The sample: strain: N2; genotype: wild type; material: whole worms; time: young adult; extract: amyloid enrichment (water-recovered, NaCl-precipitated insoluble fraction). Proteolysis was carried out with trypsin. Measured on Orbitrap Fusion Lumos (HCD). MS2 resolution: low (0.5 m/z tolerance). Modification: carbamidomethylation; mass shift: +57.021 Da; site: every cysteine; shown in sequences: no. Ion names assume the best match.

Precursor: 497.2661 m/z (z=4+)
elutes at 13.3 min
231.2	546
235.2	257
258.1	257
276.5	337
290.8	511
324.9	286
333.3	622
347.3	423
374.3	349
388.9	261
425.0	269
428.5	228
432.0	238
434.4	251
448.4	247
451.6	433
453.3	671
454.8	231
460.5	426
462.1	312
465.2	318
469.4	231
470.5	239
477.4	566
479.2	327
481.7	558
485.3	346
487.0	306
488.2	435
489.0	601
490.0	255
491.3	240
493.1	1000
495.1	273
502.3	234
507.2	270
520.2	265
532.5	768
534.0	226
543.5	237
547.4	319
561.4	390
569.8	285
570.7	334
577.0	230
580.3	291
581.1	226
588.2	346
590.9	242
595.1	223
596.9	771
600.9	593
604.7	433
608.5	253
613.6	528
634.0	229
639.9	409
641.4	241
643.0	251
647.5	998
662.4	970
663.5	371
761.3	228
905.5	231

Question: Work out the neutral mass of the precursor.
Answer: It is 1985.035 Da, since (m/z − 1.00728) × 4 gives that value.

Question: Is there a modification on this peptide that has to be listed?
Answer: Negative.

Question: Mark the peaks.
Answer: 374.3 y3; 502.3 y4; 662.4 y5; 761.3 y6; 425.0 y7++; 905.5 y8; 532.5 y10++; 596.9 y11++; 647.5 y12++; 432.0 y12+++; 600.9 y16+++; 634.0 y17+++; 580.3 b5; 290.8 b5++; 347.3 b6++; 569.8 b11++; 613.6 b12++; 258.1 y2-NH3; 493.1 p-H2O++++; 663.5 y5 iso1

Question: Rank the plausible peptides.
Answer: SVKHQLTEASGSVCKVQK - almost certain, 99%

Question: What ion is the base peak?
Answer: m/z 493.1, ion p-H2O++++, the whole peptide after loss of water.

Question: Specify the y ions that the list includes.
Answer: y3, y4, y5, y6, y7, y8, y10, y11, y12, y16 and y17.

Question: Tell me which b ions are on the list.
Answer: b5, b6, b11 and b12.

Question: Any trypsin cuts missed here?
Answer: After K3 and K15; 2 in total.